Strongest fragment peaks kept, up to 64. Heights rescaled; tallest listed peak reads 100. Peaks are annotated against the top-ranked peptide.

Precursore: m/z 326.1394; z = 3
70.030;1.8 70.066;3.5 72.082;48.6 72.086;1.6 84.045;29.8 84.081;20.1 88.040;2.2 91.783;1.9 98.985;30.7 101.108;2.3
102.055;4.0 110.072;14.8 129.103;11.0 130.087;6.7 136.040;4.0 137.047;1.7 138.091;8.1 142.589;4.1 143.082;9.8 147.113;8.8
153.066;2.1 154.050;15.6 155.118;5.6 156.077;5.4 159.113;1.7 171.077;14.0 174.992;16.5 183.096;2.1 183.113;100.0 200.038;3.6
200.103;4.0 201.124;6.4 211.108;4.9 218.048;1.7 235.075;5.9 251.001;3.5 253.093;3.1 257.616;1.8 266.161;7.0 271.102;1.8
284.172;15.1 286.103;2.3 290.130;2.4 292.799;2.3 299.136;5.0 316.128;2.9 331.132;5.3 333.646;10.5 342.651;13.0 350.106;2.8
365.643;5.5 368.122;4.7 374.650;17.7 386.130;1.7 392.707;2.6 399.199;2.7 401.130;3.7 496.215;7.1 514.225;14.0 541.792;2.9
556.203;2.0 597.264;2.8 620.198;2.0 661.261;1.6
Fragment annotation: y1+ +K (147.113), y2+ +H (284.172), y2++ (142.589), y3+ +D (399.199), y3++ (200.103), y4+ +D (514.225), y4++ (257.616), y5+ +M[Oxidation] (661.261), y5++ (331.132), y6++ +S (374.650), y1-H2O+ (129.103), y1-NH3+ (130.087), y2-H2O+ (266.161), y4-H2O+ (496.215), y5-CH4SO+ (597.264), y5-CH4SO++ (299.136), y6-CH4SO++ (342.651), y6-H2O++ (365.643), b2-H2O+ (211.108), a1+ (102.055), a2+ (201.124), internal-DDH (368.122), imm. V (72.082), imm. E-H2O (84.045), imm. K-NH3 (84.081), imm. D (88.040), imm. K (101.108), imm. H (110.072)
Assignment: EVSM[Oxidation]DDHK
Probability correct: 0.99
Other candidates: n/a
Mass error: -0.4 ppm; Cleavages seen: 6 of 7; Protein: Sodium/potassium-transporting ATPase subunit alpha-1 (Atp1a1, Q8VDN2); Protein's organism: Mus musculus; Measured neutral mass: 975.396 Da

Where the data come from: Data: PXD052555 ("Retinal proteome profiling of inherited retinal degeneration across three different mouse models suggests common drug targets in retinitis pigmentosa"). Species of origin: Mus musculus. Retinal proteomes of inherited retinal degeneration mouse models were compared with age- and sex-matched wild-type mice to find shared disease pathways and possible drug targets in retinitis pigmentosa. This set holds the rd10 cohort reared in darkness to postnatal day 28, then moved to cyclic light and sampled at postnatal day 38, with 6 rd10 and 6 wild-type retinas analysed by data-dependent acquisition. Frozen retinas ground in liquid nitrogen, lysed in SDC buffer, reduced with TCEP, alkylated with chloroacetamide, digested with Lys-C and trypsin, desalted on C18; label-free DDA LC-MS/MS on Q Exactive, MaxQuant/MaxLFQ quantification. The sample: material: retina; genotype: Pde6b rd10 homozygous; health: retinitis pigmentosa model; time: postnatal day 38; setting: dark rearing to postnatal day 28, then cyclic light rearing for 9 days; sex: female. Enzyme used for proteolysis: trypsin. The spectra come from Q Exactive, and fragmentation was by HCD.